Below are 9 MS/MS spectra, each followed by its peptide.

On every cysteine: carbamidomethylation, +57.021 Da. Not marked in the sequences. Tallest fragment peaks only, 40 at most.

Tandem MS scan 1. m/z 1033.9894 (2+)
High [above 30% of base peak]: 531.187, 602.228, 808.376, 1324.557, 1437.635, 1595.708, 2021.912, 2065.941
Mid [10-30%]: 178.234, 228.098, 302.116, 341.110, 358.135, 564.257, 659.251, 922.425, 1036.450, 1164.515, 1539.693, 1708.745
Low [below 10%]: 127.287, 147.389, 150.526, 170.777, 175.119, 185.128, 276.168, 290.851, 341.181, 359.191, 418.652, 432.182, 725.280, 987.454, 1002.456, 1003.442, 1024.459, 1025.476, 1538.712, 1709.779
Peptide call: ASSLLGTLCQNNPFCQTR
How sure: almost certain, 99%
Modifications: only the fixed ones
Matched intensity: 53%
Protein match: Hsp70-binding protein 1 (LOC113495605, A0A7E5VPK9)
Protein's organism: Trichoplusia ni
Observed mass: 2065.964 Da
Fragment assignments: 175.119 = y1; 276.168 = y2; 564.257 = y4; 808.376 = y6; 922.425 = y7; 1036.450 = y8; 1164.515 = y9; 1324.557 = y10; 1437.635 = y11; 1538.712 = y12; 1595.708 = y13; 359.191 = b4; 228.098 = b3-H2O; 341.181 = b4-H2O; 1025.476 = prec-NH3^2

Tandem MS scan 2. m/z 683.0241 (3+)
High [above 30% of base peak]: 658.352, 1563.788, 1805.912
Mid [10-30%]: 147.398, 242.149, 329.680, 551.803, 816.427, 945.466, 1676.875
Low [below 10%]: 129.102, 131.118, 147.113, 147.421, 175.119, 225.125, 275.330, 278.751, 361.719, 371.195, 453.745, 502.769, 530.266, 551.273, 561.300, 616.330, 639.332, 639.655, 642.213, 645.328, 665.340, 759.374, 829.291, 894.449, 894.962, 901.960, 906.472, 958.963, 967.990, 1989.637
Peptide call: IQELHREPVEGTPGGSGGVK
How sure: highly likely, 90%
Modifications: none
Matched intensity: 79%
Observed mass: 2046.050 Da
Fragment assignments: 147.113 = y1; 561.300 = y7; 658.352 = y8; 329.680 = y8^2; 816.427 = y10; 945.466 = y11; 1563.788 = y16; 1676.875 = y17; 1805.912 = y18; 645.328 = y19^3; 242.149 = b2; 371.195 = b3; 906.472 = b7; 453.745 = b7^2; 551.803 = b9^2; 616.330 = b10^2; 129.102 = y1-H2O; 894.449 = y18-H2O^2; 225.125 = b2-NH3

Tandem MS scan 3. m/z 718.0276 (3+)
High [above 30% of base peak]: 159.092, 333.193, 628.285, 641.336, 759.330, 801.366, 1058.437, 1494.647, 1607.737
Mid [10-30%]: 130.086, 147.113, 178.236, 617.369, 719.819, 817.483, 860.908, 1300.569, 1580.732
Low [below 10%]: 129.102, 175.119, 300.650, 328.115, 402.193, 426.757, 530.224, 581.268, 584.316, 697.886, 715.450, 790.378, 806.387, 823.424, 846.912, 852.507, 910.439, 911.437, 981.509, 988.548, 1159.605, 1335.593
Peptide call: MRNPEMPSDIEHGILVWK
How sure: almost certain, 99%
Modifications: none
Matched intensity: 65%
Observed mass: 2151.061 Da
Fragment assignments: 147.113 = y1; 333.193 = y2; 715.450 = y6; 852.507 = y7; 426.757 = y7^2; 402.193 = b3; 628.285 = b5; 759.330 = b6; 1058.437 = b9; 1300.569 = b11; 1494.647 = b13; 1607.737 = b14; 860.908 = b15^2; 910.439 = b16^2; 129.102 = y1-H2O; 130.086 = y1-NH3; 159.092 = W immonium

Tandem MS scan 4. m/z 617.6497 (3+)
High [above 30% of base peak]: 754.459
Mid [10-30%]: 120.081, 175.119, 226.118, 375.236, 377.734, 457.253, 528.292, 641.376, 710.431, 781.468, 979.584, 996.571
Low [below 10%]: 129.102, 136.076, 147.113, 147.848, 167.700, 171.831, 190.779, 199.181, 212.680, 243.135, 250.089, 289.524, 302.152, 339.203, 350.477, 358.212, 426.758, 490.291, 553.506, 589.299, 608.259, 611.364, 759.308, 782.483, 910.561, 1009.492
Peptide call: NSQADGGEIPQLLAPGAGR
How sure: highly likely, 90%
Modifications: none
Matched intensity: 55%
Protein match: ATP-binding cassette sub-family D member 3 (LOC113502384, A0A7E5WH80)
Protein's organism: Trichoplusia ni
Observed mass: 1849.927 Da
Fragment assignments: 175.119 = y1; 457.253 = y5; 528.292 = y6; 641.376 = y7; 754.459 = y8; 377.734 = y8^2; 979.584 = y10; 490.291 = y10^2; 226.118 = int. PQ; 243.135 = int. EI; 339.203 = int. IPQ

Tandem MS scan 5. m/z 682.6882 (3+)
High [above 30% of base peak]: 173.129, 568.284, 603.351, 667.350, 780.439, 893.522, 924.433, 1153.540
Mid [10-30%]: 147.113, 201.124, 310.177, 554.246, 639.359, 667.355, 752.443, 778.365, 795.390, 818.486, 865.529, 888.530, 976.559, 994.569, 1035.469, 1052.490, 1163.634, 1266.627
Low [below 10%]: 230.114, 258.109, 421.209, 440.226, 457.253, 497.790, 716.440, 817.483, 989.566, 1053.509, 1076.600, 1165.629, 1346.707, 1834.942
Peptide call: RPGEQVILTQEQIDEYK
How sure: almost certain, 99%
Modifications: none
Matched intensity: 69%
Observed mass: 2045.043 Da
Fragment assignments: 147.113 = y1; 310.177 = y2; 554.246 = y4; 795.390 = y6; 924.433 = y7; 1052.490 = y8; 1153.540 = y9; 1266.627 = y10; 440.226 = b4; 568.284 = b5; 667.350 = b6; 780.439 = b7; 893.522 = b8; 994.569 = b9; 497.790 = b9^2; 421.209 = y3-H2O; 778.365 = y6-NH3; 1035.469 = y8-NH3; 976.559 = b9-H2O; 639.359 = a6; 752.443 = a7; 865.529 = a8; 230.114 = int. TQ; 258.109 = int. EQ

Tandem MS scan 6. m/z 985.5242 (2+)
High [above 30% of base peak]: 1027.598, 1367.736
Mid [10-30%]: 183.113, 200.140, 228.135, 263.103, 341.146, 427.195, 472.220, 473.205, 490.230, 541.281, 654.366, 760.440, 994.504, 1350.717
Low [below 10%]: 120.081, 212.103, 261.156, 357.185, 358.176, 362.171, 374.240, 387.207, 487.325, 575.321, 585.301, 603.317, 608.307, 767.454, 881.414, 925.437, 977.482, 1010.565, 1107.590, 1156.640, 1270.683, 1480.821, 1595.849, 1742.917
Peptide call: QVFDLPNEPGLCLLLNK
How sure: almost certain, 99%
Modifications: only the fixed ones
Matched intensity: 88%
Protein match: Multifunctional protein ADE2 (LOC113494584, A0A7E5VKG6)
Protein's organism: Trichoplusia ni
Observed mass: 1969.034 Da
Fragment assignments: 261.156 = y2; 374.240 = y3; 487.325 = y4; 760.440 = y6; 1027.598 = y9; 1156.640 = y10; 1270.683 = y11; 1367.736 = y12; 1480.821 = y13; 1595.849 = y14; 1742.917 = y15; 228.135 = b2; 490.230 = b4; 603.317 = b5; 1010.565 = y9-NH3; 1350.717 = y12-NH3; 358.176 = b3-NH3; 472.220 = b4-H2O; 473.205 = b4-NH3; 585.301 = b5-H2O; 925.437 = b8-H2O; 200.140 = a2; 575.321 = a5; 212.103 = int. PN; 263.103 = int. FD; 341.146 = int. PNE; 362.171 = int. VFD; 387.207 = int. LCL; 541.281 = int. PGLCL; 608.307 = int. PNEPGL; 654.366 = int. PGLCLL; 120.081 = F immonium

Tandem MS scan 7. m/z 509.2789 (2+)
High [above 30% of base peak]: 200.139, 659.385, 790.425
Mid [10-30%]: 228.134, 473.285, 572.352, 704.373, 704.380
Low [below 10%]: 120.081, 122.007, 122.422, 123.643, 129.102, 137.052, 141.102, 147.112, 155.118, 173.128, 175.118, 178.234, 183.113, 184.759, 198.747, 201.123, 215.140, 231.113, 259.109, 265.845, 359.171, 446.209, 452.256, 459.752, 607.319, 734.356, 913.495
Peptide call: NIMSVGLQR
How sure: almost certain, 99%
Modifications: none
Matched intensity: 74%
Protein match: LIM domain-binding protein 2 isoform X1 (LOC118279014, A0A9R0F5A5)
Protein's organism: Spodoptera frugiperda
Observed mass: 1016.543 Da
Fragment assignments: 175.118 = y1; 473.285 = y4; 572.352 = y5; 659.385 = y6; 790.425 = y7; 452.256 = y8^2; 228.134 = b2; 359.171 = b3; 446.209 = b4; 200.139 = a2

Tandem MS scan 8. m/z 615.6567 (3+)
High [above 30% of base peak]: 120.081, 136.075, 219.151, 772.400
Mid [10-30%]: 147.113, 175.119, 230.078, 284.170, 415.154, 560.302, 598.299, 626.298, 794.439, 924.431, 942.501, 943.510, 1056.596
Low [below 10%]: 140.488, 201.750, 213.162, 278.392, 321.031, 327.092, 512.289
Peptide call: DNNAVLYLGLPYDLHK
How sure: highly likely, 90%
Modifications: none
Matched intensity: 59%
Protein match: Membrane-bound transcription factor site-2 protease (LOC113505775, A0A7E5WV29)
Protein's organism: Trichoplusia ni
Observed mass: 1843.948 Da
Fragment assignments: 147.113 = y1; 284.170 = y2; 512.289 = y4; 772.400 = y6; 942.501 = y8; 230.078 = b2; 415.154 = b4; 327.092 = b3-NH3; 213.162 = int. VL; 626.298 = int. PYDLH; 136.075 = Y immonium; 943.510 = y8 iso1

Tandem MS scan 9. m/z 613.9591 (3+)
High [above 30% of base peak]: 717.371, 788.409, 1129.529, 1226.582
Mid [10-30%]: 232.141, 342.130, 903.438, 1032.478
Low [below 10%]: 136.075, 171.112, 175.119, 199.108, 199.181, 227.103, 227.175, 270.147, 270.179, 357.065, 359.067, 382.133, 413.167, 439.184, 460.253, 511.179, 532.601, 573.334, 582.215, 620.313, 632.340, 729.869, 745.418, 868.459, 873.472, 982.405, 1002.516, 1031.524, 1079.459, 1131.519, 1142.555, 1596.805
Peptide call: DEHEAVQYGTHLLDGR
How sure: highly likely, 90%
Modifications: none
Matched intensity: 13%
Protein match: Integral membrane protein GPR155 (LOC113496538, A0A7E5VTD0)
Protein's organism: Trichoplusia ni
Observed mass: 1838.855 Da
Fragment assignments: 175.119 = y1; 232.141 = y2; 460.253 = y4; 573.334 = y5; 868.459 = y8; 1031.524 = y9; 729.869 = y13^2; 532.601 = y14^3; 382.133 = b3; 511.179 = b4; 582.215 = b5; 1142.555 = y10-NH3; 136.075 = Y immonium

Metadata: The study's record names Spodoptera frugiperda and Trichoplusia ni. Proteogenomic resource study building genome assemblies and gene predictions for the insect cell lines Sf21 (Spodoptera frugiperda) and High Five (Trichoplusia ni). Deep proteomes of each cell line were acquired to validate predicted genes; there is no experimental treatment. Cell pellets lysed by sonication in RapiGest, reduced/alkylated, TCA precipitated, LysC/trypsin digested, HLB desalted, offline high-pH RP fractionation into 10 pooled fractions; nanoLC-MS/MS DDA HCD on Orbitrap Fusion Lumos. The peptides come from proteins digested with trypsin. The software merged each recognised isotope cluster into one peak at charge 1.